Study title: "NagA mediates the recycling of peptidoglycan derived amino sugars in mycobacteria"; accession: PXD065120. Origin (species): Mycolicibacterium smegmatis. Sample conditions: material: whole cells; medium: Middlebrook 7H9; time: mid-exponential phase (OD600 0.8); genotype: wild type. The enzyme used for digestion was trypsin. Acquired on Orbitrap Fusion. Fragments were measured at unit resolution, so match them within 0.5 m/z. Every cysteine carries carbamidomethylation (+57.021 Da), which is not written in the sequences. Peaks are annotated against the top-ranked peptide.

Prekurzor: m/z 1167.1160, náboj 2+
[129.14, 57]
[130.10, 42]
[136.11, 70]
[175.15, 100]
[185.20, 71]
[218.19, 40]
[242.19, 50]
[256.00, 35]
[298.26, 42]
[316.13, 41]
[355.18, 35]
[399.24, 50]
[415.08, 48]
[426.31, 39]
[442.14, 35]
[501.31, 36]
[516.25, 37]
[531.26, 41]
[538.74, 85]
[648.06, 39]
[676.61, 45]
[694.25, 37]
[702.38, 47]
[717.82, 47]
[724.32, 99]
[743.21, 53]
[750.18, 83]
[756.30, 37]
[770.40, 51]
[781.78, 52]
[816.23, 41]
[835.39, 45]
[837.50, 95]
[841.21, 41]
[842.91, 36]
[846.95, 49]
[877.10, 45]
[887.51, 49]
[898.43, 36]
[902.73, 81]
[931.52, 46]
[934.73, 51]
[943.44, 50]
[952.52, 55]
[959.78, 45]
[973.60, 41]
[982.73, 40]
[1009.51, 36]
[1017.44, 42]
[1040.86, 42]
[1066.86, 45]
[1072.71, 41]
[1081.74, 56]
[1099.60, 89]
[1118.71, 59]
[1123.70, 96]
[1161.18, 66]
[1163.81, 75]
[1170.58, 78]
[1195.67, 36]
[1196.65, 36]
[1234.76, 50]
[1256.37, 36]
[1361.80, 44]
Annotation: y1+ +R (175.15), y8+ (887.51), y10+ +PD (1099.60), y11+ +A (1170.58), y17++ (931.52), b2+ +LA (185.20), b7+ (724.32), b8+ +L (837.50), b12+ (1234.76)
Suggested sequence: LAVSTDHLINVAPDAAVVEGWR
Confidence: 0.90
Chemical formula: C104H165N29O32
Precursor error: -0.0 ppm
Cleavages seen: 8 of 21
Neutral mass: 2332.217 Da